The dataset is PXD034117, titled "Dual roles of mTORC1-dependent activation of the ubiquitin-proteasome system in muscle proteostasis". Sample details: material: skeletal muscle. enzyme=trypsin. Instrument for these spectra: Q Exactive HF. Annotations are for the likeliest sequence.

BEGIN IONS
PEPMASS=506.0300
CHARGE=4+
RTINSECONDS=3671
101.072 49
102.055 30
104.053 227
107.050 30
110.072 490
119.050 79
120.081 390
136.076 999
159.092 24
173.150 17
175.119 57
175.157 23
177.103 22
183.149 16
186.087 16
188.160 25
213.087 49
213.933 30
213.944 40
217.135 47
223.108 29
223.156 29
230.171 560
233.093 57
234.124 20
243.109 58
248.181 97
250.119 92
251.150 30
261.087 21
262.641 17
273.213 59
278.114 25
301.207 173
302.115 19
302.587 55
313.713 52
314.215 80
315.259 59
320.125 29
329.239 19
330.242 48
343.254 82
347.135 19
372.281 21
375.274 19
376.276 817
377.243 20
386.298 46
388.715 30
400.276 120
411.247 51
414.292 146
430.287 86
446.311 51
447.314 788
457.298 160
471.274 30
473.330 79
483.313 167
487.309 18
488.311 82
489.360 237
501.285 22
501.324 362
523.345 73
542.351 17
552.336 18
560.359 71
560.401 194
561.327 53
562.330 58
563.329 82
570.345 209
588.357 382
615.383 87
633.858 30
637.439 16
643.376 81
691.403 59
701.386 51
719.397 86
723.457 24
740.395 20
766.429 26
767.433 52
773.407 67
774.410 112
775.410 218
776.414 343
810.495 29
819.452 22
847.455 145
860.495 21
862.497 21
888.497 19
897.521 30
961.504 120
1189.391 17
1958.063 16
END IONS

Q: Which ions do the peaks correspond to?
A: 104.053 = imm(M), 136.076 = imm(Y), 186.087 = AN internal, 230.171 = intact tag, 243.109 = GAN internal, 250.119 = NY-CO internal, 273.213 = a(1), 278.114 = NY internal, 301.207 = b(1), 376.276 = y(1), 386.298 = a(2), 414.292 = b(2), 430.287 = y(2)-NH3, 447.314 = y(2), 473.330 = a(3), 483.313 = b(3)-H2O, 501.324 = b(3), 560.359 = a(4), 560.401 = y(3), 570.345 = b(4)-H2O, 588.357 = b(4), 691.403 = a(5), 701.386 = b(5)-H2O, 719.397 = b(5), 723.457 = y(4), 776.414 = b(6), 810.495 = y(5), 847.455 = b(7), 897.521 = y(6), 961.504 = b(8)

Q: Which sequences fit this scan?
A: (+229.16)-ALSSMGANYSSYLAK(+229.16)
Confidence: high, 90%
Close rivals: nothing close

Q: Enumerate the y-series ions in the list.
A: y1, y2, y3, y4, y5 and y6.